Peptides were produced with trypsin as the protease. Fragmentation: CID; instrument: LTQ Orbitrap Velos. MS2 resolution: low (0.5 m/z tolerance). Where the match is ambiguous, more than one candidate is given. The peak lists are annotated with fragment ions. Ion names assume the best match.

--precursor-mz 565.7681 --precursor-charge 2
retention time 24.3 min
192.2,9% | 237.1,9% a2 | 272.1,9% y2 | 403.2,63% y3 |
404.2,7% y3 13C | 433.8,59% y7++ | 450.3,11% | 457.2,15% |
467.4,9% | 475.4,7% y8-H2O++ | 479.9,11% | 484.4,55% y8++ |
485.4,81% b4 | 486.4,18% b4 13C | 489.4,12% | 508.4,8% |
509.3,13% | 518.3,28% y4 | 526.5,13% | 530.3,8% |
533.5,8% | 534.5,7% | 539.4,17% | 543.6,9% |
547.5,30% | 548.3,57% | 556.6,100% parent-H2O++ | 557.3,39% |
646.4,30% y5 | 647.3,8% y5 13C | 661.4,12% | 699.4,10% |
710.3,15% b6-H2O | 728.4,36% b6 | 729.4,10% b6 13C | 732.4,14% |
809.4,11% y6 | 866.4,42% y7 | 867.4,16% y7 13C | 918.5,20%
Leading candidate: YTGYKDMPR [secure]
Chemical formula: C50H75N13O15S
Backbone bonds with an ion: 7 of 8
Order not shown by the fragments: P8-R9